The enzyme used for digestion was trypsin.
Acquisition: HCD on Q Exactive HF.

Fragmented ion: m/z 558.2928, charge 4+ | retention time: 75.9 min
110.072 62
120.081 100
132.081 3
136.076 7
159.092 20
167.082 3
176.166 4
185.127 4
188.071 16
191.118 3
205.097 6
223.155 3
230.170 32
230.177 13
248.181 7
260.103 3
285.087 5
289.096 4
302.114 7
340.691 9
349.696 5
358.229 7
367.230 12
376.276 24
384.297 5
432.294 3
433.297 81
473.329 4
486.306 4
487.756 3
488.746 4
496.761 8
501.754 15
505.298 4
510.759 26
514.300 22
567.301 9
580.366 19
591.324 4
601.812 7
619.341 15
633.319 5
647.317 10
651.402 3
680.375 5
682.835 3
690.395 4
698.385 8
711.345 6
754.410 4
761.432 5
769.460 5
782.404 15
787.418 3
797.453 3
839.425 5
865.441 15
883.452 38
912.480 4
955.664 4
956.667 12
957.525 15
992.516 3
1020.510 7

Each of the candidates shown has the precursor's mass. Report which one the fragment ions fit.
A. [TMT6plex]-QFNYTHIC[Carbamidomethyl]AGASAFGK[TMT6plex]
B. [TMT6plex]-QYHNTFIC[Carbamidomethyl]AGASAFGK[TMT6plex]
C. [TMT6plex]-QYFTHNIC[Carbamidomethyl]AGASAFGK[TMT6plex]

It is A, [TMT6plex]-QFNYTHIC[Carbamidomethyl]AGASAFGK[TMT6plex]. b and y ions matched to peaks: 15 for A, 11 for B and 11 for C.

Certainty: 99%
Ion assignments:
ion	m/z
H immonium	110.072
F immonium	120.081
Y immonium	136.076
FG internal	205.097
intact tag	230.170
C[Carbamidomethyl]AG internal	289.096
b1	358.229
y1	376.276
y2	433.297
b6-H2O 2+	501.754
b2	505.298
b6 2+	510.759
b7 2+	567.301
y3	580.366
b3	619.341
b8 2+	647.317
y4	651.402
b9 2+	682.835
b10 2+	711.345
a4	754.410
b4	782.404
b5-H2O	865.441
b5	883.452
a6	992.516
b6	1020.510